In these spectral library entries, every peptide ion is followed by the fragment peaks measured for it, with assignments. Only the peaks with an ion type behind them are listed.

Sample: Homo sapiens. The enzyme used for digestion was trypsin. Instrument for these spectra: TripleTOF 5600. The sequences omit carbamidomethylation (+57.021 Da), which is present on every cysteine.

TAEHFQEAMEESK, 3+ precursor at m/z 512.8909
110.0725(28) = H immonium;145.0996(41) = a2+;234.1439(97) = y2+;338.1443(45) = internal AEH;345.1701(25) = y3-H2O+;363.1868(53) = y3+;422.1868(25) = b7++;439.1881(33) = b4+;474.2273(34) = y4-H2O+;492.2244(78) = y4+;
586.2610(44) = b5+;618.2836(26) = y10++;623.2704(100) = y5+;694.3013(44) = y6+;714.3279(36) = b6+;823.3541(55) = y7+;843.3554(31) = b7+;914.3925(66) = b8+;934.3903(33) = y8-NH3+;1098.4567(71) = y9+
Reliability: confident, 99%

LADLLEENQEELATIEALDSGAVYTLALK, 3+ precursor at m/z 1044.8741
86.0978(59) = L/I immonium;187.1442(34) = internal TI-CO;215.1400(54) = internal TI;243.1326(44) = internal LE;268.1644(68) = internal LAT-H2O;286.1749(36) = internal LAT;300.1519(100) = b3+;331.2327(36) = y3+;372.1516(45) = internal ENQ;501.1953(34) = internal EENQ;
526.3267(59) = b5+;708.4365(70) = y6+;784.3951(50) = b7+;807.4938(42) = y7+;935.5453(55) = y9+;1008.5066(44) = b9-H2O+;1022.5988(59) = y10+;1026.5182(31) = b9+;1137.5641(34) = b10-H2O+;1137.6260(44) = y11+;
1155.5568(83) = b10+;1250.6957(94) = y12+;1284.5826(98) = b11+;1397.6750(39) = b12+
Reliability: confident, 99%

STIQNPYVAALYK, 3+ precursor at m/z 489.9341
86.0963(10) = L/I immonium;136.0769(34) = Y immonium;189.0867(10) = b2+;242.1500(17) = internal IQ;284.1606(13) = b3-H2O+;310.1717(14) = y2+;423.2612(13) = y3+;430.2228(9) = b4+;462.7697(20) = y8++;494.2931(20) = y4+;
526.2564(8) = b5-H2O+;544.2753(32) = b5+;565.3280(41) = y5+;575.3008(10) = y10-NH3++;641.3215(13) = b6+;664.4144(100) = y6+
Reliability: confident, 99%